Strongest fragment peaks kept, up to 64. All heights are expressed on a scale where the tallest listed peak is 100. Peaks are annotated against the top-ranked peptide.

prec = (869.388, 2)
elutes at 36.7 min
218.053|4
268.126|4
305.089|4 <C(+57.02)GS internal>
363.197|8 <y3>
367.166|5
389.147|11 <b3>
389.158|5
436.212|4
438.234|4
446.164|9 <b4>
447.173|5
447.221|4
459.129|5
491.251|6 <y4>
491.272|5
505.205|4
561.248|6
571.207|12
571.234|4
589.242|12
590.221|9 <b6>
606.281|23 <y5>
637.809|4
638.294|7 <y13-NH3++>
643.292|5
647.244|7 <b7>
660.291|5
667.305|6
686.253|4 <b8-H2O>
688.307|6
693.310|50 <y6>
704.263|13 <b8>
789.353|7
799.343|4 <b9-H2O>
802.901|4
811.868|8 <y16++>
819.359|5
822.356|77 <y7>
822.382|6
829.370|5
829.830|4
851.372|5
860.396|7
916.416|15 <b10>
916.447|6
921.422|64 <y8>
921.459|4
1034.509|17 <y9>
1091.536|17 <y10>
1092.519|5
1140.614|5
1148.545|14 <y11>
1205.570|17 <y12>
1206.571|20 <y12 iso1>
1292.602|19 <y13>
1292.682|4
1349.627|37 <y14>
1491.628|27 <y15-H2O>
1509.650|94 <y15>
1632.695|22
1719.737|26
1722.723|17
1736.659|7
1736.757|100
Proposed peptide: DLC(+57.02)GSGGGLVESDQTSR
P(correct): 99%
Other contenders: none close
Mods: carbamidomethylation on C3; Backbone bonds with an ion: 14 of 16; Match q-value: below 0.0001; Protein match: C3/C5 convertase (LOC116064868, A0A8C9YEC5); Measured neutral mass: 1736.761 Da

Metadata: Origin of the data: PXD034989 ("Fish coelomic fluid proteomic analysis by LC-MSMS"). Protease: trypsin. Data were collected on timsTOF Pro.